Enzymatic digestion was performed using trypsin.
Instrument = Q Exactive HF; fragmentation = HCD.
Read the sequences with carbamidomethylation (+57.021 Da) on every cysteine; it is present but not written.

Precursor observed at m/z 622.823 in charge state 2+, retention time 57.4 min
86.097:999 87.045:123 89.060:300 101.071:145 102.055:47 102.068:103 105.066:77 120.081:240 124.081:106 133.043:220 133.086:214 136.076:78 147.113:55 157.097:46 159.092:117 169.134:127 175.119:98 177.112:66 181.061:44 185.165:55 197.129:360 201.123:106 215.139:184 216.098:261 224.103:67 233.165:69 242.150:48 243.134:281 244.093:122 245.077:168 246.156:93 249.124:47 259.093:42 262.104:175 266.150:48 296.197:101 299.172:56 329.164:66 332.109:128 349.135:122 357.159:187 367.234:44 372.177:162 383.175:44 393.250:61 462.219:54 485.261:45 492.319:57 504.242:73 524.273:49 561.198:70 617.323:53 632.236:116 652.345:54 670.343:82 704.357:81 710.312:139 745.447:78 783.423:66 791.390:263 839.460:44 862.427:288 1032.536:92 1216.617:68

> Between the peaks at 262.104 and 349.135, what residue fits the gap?
The interval measures 87.031 and matches serine (S), residue mass 87.032.

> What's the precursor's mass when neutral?
The m/z less the proton mass (1.00728), all multiplied by 2, is 1243.631 Da.

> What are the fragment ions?
262.104 y2 +QD, 349.135 y3 +S, 462.219 y4 +L, 243.134 b2 +LE, 372.177 b3 +E, 485.261 b4 +L, 670.343 b6 +QG, 783.423 b7 +L, 244.093 y2-H2O, 245.077 y2-NH3, 332.109 y3-NH3, 215.139 a2, 299.172 internal LQG, 86.097 imm. L/I, 101.071 imm. Q, 102.055 imm. E

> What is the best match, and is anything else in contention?
LEELQGLLSQD - 99%

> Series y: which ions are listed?
y2, y3 and y4.

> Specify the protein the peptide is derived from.
Sll1628 protein (sll1628, P73719), residues 374 to 384.

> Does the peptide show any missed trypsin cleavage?
No missed sites.